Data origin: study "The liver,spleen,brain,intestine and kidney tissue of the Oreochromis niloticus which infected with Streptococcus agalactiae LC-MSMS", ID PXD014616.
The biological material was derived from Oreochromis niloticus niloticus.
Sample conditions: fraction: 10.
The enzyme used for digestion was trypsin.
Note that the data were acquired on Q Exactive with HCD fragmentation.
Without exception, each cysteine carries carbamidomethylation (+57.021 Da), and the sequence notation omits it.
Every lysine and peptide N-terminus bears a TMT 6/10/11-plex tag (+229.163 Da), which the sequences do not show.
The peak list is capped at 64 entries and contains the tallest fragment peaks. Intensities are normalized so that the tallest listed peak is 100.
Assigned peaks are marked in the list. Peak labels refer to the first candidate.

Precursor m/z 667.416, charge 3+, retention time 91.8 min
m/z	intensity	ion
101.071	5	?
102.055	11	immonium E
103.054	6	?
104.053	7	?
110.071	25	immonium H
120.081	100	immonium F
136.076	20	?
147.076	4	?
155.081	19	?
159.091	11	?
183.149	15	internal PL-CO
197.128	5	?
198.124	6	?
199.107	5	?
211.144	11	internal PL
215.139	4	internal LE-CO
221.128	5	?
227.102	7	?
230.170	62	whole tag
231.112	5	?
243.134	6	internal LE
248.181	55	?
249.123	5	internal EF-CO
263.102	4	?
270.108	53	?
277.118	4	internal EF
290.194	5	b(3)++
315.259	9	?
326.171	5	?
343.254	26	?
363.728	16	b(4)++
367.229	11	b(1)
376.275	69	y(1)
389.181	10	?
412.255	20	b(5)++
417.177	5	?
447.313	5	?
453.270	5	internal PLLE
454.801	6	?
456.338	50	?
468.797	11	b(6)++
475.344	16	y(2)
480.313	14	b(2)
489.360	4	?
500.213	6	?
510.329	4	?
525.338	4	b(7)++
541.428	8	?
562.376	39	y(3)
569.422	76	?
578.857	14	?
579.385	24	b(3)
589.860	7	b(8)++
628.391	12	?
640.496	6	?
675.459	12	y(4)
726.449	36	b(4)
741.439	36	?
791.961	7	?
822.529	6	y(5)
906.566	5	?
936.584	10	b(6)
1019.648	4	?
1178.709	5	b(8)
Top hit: HLVFPLLEFLSVK, very high
Modifications: only the fixed ones
Elemental formula: C93[13C]8H160N18[15N]2O21
Explained intensity: 52%
Bonds covered: 12 of 12
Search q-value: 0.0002
Neutral mass: 1999.226 Da
Order not shown by the fragments: none